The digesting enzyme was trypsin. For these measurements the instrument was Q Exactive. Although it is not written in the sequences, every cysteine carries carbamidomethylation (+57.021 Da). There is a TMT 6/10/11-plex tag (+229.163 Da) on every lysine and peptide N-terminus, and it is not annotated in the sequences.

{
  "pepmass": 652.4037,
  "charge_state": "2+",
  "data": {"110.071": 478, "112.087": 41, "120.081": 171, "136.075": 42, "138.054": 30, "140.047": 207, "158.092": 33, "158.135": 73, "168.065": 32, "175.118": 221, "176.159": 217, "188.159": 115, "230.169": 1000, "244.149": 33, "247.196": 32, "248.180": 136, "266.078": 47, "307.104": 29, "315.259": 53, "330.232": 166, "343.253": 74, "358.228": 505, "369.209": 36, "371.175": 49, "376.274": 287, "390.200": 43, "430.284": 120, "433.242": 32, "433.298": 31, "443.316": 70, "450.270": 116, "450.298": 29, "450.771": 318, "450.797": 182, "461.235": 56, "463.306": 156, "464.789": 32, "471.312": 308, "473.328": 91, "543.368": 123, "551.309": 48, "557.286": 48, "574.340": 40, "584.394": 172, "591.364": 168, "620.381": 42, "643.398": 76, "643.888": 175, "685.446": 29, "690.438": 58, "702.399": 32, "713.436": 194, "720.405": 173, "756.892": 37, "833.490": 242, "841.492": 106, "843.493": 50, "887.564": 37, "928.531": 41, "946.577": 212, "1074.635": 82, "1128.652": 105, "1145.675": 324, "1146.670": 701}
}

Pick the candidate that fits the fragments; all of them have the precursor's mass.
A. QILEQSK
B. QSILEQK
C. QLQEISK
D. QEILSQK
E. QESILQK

A, that is, QILEQSK. Per candidate, the matched b and y ions number 12 for A, 5 for B, 8 for C, 6 for D and 4 for E.

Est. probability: 0.99
Marked peaks:
230.17,intact tag
358.23,b1
471.31,b2
376.27,y1
833.49,y5
946.58,y6
713.44,b4
643.89,precursor-NH3(2+)
720.41,y4
584.39,b3
591.36,y3
330.23,a1
463.31,y2
841.49,b5
643.40,precursor-H2O(2+)
443.32,a2
928.53,b6
574.34,y3-NH3
702.40,y4-H2O
464.79,y6-H2O(2+)
685.45,a4